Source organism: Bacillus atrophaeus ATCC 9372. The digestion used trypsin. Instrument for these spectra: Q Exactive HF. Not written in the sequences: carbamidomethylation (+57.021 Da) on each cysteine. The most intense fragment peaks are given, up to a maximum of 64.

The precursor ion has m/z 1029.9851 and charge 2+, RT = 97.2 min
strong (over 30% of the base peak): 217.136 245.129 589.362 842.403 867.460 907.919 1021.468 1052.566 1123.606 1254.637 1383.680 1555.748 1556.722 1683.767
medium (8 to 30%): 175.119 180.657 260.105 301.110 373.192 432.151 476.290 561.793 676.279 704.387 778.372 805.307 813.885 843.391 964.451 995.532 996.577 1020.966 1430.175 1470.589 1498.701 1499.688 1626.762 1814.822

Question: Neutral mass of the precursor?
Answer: The value is 2057.956 Da, the product of (m/z − 1.00728) and 2.

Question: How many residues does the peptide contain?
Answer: The peptide is 19 residues long.

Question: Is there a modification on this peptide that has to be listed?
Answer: Negative.

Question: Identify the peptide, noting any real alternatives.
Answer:
* MLMGAGDEMAGKYDLTSLR, probability 0.99

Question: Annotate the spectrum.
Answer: {"y1": 175.119, "a2": 217.136, "b2": 245.129, "int. MGA": 260.105, "int. GAGD": 301.110, "y5": 589.362, "b7": 676.279, "y6": 704.387, "y14 2+": 778.372, "b8": 805.307, "y15 2+": 813.885, "y16 2+": 842.403, "y7": 867.460, "y17 2+": 907.919, "y18 2+": 964.451, "y8": 995.532, "prec-H2O 2+": 1020.966, "prec-NH3 2+": 1021.468, "y9": 1052.566, "y10": 1123.606, "y11": 1254.637, "y12": 1383.680, "b14": 1470.589, "y13": 1498.701, "y14": 1555.748, "y15": 1626.762, "y16": 1683.767, "y17": 1814.822}

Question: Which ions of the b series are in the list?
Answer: b2, b7, b8 and b14.

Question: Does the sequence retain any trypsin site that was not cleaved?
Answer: Count: 1. Location: after K12.

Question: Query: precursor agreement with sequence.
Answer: We calculate m/z 1029.9865, so the error is -1.3 ppm.

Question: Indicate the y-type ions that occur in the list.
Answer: y1, y5, y6, y7, y8, y9, y10, y11, y12, y13, y14, y15, y16, y17 and y18.